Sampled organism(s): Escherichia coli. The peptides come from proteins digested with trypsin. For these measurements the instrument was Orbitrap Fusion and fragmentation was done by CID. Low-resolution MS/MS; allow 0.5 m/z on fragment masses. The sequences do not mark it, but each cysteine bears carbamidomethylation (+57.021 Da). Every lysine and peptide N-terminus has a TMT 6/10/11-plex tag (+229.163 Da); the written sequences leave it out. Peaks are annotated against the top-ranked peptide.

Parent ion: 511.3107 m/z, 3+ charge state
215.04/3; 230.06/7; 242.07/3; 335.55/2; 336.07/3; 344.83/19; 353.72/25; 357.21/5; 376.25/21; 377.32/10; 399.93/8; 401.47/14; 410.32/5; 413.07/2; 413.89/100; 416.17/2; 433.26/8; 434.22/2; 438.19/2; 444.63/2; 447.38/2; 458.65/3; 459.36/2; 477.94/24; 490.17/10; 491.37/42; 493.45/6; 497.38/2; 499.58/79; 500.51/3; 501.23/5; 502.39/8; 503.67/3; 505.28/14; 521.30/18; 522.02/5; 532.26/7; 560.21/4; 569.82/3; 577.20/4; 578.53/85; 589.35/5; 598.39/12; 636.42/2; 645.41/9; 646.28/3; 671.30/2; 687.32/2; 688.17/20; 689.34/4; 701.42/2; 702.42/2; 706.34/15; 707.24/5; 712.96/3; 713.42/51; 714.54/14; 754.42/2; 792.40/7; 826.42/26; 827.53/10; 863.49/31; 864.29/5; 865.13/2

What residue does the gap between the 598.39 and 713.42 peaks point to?
The two peaks differ by 115.03; this matches aspartate (D), residue mass 115.03.

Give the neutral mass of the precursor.
By the relation M = (m/z − 1.00728) × 3, M is 1530.910 Da.

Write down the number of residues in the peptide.
The peptide is 10 residues long.

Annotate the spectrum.
376.25 = y1 +K, 491.37 = y2 +D, 706.34 = y4 +QS, 353.72 = y4^2, 410.32 = y5^2 +I, 499.58 = b3 +VAV, 598.39 = b4 +V, 713.42 = b5 +D, 357.21 = b5^2, 826.42 = b6 +I, 413.89 = b6^2, 477.94 = b7^2 +Q, 521.30 = b8^2 +S, 401.47 = y5-H2O^2, 578.53 = y3 or b9^2, 505.28 = precursor-H2O^3, 500.51 = b3 iso1, 707.24 = y4 iso1, 714.54 = b5 iso1, 827.53 = b6 iso1

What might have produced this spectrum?
VAVVDIQSDK
Reliability: 0.99
Other contenders: n/a